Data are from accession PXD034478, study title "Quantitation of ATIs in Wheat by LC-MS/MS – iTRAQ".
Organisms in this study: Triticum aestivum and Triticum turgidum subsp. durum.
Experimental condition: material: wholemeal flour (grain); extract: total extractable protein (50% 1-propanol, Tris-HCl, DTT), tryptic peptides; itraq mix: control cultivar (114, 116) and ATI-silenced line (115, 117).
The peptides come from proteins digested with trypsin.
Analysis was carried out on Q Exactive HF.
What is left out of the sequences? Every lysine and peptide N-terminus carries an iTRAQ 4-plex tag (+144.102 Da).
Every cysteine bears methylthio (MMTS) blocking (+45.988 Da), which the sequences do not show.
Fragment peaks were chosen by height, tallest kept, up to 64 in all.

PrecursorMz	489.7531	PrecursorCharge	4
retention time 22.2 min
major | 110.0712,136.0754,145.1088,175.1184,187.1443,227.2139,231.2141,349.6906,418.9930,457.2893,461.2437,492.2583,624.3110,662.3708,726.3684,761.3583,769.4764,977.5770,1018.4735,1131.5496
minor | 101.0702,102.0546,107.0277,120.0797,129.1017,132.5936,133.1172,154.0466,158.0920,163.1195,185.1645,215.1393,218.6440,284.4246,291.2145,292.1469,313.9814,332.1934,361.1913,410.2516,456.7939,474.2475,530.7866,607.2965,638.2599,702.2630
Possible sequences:
- M[Oxidation]LSPHVLGEAHYNTAR, probability 0.99
Mods: oxidation on M1; Formula: C82[13C]3H134N25[15N]O25S; Calculated mass: 1954.9805 Da; Neutral mass: 1954.983 Da; Order not shown by the fragments: L2-S3, P4-H5, G8-A10, N13-A15
Ion assignments: 102.0546 = immonium E, 110.0712 = immonium H, 136.0754 = immonium Y, 145.1088 = whole tag, 158.0920 = y1-NH3, 175.1184 = y1, 292.1469 = b1, 461.2437 = y4, 474.2475 = b3-H2O, 492.2583 = b3, 607.2965 = y11-NH3^2, 624.3110 = y5, 662.3708 = b5-CH4SO, 726.3684 = b5, 761.3583 = y6, 1018.4735 = y9, 1131.5496 = y10